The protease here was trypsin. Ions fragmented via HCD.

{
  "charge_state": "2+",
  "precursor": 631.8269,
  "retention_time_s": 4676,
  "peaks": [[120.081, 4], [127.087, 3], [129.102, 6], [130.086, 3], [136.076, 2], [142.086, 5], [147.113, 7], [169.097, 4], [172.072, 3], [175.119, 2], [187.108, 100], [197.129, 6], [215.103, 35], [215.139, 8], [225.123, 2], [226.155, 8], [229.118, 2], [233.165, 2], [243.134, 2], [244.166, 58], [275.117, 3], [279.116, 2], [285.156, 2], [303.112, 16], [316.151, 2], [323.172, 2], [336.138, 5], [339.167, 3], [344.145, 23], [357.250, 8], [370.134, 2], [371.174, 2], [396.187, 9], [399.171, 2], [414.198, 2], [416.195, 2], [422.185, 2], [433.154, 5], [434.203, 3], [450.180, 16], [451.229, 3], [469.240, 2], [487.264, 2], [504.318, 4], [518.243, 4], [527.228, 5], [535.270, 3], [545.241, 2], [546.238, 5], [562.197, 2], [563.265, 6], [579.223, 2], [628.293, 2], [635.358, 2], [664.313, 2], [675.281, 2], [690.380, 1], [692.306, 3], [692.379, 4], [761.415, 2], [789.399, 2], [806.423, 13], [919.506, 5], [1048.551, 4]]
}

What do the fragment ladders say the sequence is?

The precursor, m/z 631.8269 with charge state 2+, has neutral mass 1261.639 Da.

y ladder, read from the C-terminal end, beginning with water plus a proton (19.018):
y1 147.113: +128.095 = K
y2 244.166: +97.053 = P
y3 357.250: +113.084 = L/I
y4 504.318: +147.068 = F
y5 635.358: +131.040 = M
y6 692.379: +57.021 = G
y7 806.423: +114.044 = N
y8 919.506: +113.083 = L/I
y9 1048.551: +129.045 = E
Gap between the last y ion and the whole peptide (MH+): 214.10 = a mass that would fit D + V

From the N-terminus, the b series, with one proton (1.007) as its origin:
b2 215.103: +214.096 = a mass that would fit D + V
b3 344.145: +129.042 = E
b ion 628.293: +284.148 = a mass that would fit Q + R

That gives {214.096}ELNGMFLPK; these steps do not settle the rest. L is written for L/I.

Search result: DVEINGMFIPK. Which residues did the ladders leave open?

214.096 Da is DV, whose residues add up to 214.095.
Whole peptide: calculated 1261.638 Da, measured 1261.639.

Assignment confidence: 99%
Fragment ions: y1 147.11, y2 244.17, y3 357.25, y4 504.32, y5 635.36, y6 692.38, y7 806.42, y8 919.51, y9 1048.55, b2 215.10, b3 344.15, b6 628.29, y1-H2O 129.10, y1-NH3 130.09, y2-H2O 226.16, y7-NH3 789.40, a2 187.11, a3 316.15, internal NG 172.07, internal EI-CO 215.14, internal EI-H2O 225.12, internal VE 229.12, internal EI 243.13, internal MF 279.12, internal ING 285.16, internal NGM 303.11, internal GMF 336.14, internal EING 414.20, internal INGM 416.20, internal NGMF 450.18, Imm-F 120.08